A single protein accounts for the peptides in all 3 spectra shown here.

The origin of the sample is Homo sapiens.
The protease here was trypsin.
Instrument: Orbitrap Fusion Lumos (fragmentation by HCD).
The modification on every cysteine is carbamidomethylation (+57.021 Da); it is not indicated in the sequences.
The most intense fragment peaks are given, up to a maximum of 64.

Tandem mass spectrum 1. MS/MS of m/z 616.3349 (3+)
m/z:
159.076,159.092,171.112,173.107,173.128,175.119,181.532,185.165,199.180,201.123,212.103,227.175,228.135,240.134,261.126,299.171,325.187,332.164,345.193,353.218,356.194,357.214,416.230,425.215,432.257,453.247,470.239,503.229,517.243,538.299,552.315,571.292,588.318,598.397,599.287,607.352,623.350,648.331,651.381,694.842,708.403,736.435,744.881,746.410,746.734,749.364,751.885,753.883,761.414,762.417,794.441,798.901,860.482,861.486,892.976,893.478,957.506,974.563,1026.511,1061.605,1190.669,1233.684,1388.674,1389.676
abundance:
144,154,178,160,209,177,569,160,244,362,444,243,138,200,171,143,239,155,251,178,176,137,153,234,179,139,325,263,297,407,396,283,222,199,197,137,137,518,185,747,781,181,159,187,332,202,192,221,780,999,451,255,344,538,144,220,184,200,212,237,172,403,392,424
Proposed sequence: TGTPEKPLSDLGLLSYR (0.99)
Peak identities:
159.076  b(2)
175.119  y(1)
425.215  y(3)
538.299  y(4)
651.381  y(5)
708.403  y(6)
746.410  b(15)-H2O²⁺
794.441  y(14)²⁺
893.478  b(9)-H2O
1026.511  b(10)
1233.684  y(11)
Likely co-fragmented peptide: GLSLVLSEGSLR (2+, m/z 615.86): b(2) 171.112, y(4) 432.257, y(6) 648.331, y(7) 761.414, y(8) 860.482

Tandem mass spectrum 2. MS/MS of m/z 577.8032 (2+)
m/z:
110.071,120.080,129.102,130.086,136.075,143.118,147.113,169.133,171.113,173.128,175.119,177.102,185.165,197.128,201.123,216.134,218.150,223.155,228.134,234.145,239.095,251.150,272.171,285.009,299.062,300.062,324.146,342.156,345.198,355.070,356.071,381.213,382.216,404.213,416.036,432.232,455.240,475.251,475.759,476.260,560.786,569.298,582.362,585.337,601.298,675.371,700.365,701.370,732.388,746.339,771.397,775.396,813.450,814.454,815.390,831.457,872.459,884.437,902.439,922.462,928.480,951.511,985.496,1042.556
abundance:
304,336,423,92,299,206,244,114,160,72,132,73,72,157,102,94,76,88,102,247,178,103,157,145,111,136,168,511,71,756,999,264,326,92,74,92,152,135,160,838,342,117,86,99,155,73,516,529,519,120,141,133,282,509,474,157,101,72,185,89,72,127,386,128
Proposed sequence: GFHIVGYFSK (0.99)
Peak identities:
110.071  imm(H)
120.080  imm(F)
129.102  y(1)-H2O
130.086  y(1)-NH3
136.075  imm(Y)
147.113  y(1)
177.102  a(2)
216.134  y(2)-H2O
234.145  y(2)
324.146  b(3)-H2O
342.156  b(3)
381.213  y(3)
455.240  b(4)
475.759  y(8)²⁺
601.298  y(5)
700.365  y(6)
813.450  y(7)

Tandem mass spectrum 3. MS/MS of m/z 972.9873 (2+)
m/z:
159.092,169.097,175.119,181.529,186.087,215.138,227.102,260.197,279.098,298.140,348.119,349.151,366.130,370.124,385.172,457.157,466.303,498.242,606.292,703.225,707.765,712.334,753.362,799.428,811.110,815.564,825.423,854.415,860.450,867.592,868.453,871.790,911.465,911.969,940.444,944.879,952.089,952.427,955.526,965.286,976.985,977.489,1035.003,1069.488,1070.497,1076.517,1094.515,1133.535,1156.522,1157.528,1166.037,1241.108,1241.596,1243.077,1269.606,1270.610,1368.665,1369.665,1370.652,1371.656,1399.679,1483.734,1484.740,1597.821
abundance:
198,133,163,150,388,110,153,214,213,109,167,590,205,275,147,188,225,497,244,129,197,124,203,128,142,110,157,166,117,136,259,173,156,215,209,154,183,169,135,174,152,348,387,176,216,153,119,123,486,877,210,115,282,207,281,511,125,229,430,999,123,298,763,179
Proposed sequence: GQYILTLSEDIVDGHER (0.99)
Peak identities:
175.119  y(1)
186.087  b(2)
349.151  b(3)
498.242  y(4)
712.334  y(6)
825.423  y(7)
940.444  y(8)
1069.488  y(9)
1070.497  y(9) M+1
1156.522  y(10)
1269.606  y(11)
1370.652  y(12)
1483.734  y(13)

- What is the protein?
  Histone acetyltransferase KAT5 (KAT5, Q92993).

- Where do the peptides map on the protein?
  GFHIVGYFSK (348-357), TGTPEKPLSDLGLLSYR (399-415), GQYILTLSEDIVDGHER (470-486).

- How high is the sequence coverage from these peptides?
  Coverage 9% (44/513 residues).